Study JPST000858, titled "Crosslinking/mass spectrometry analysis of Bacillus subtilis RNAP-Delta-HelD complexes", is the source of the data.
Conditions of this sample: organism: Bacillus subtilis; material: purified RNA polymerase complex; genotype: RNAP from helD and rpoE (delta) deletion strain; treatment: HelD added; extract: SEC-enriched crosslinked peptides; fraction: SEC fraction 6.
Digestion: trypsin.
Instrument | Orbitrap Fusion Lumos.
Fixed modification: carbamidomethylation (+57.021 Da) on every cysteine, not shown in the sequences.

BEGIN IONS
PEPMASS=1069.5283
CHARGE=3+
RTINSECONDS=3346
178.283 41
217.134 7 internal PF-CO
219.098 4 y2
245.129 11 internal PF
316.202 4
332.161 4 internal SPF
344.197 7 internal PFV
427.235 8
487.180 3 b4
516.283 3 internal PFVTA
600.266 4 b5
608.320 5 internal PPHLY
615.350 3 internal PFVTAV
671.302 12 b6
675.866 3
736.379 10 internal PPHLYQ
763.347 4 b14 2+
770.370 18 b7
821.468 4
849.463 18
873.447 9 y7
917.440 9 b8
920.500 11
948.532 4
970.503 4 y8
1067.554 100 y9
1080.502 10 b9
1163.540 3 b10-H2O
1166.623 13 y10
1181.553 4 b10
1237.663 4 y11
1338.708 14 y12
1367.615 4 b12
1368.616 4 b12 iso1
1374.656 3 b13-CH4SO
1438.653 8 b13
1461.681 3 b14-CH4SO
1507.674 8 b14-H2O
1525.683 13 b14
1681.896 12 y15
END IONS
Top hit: AM[Oxidation]HMLAVFYTGEASPFVTAVPPHLYQIAE
Chance of being right: 50%
Other contenders: AMHM[Oxidation]LAVFYTGEASPFVTAVPPHLYQIAE 45%
Localization is not certain.